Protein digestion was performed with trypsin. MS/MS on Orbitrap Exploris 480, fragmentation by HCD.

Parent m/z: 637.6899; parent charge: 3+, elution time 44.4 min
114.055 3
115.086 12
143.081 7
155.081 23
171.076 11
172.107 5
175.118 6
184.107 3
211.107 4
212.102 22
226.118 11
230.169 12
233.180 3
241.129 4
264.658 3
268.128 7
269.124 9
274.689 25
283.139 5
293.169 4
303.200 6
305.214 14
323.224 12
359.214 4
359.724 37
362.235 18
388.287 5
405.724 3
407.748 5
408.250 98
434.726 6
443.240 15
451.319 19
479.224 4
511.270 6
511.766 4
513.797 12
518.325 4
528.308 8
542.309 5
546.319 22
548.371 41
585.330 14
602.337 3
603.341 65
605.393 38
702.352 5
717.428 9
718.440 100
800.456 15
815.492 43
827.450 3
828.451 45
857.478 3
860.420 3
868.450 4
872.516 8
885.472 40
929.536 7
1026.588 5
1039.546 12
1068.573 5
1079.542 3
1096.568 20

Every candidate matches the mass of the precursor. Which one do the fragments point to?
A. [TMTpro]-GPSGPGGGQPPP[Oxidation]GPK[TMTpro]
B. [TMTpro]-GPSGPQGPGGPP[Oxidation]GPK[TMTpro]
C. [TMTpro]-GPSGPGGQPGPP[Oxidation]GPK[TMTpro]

B, that is, [TMTpro]-GPSGPQGPGGPP[Oxidation]GPK[TMTpro].

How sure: highly likely, 90%
What each peak is: 451.319: y1 | 548.371: y2 | 274.689: y2^2 | 605.393: y3 | 303.200: y3^2 | 718.440: y4 | 359.724: y4^2 | 815.492: y5 | 408.250: y5^2 | 872.516: y6 | 929.536: y7 | 1026.588: y8 | 513.797: y8^2 | 542.309: y9^2 | 362.235: b1 | 546.319: b3 | 603.341: b4 | 828.451: b6 | 885.472: b7 | 1039.546: b9 | 1096.568: b10 | 528.308: b3-H2O | 585.330: b4-H2O | 868.450: b7-NH3 | 1079.542: b10-NH3 | 518.325: a3 | 800.456: a6 | 857.478: a7 | 1068.573: a10 | 143.081: internal-P[Oxidation]G-CO | 155.081: internal-GP | 171.076: internal-P[Oxidation]G | 211.107: internal-PP[Oxidation] | 212.102: internal-GPG | 226.118: internal-PQ | 268.128: internal-GPP[Oxidation] | 269.124: internal-GPGG | 283.139: internal-GPQ | 479.224: internal-PGGPP[Oxidation]G | 305.214: intact tag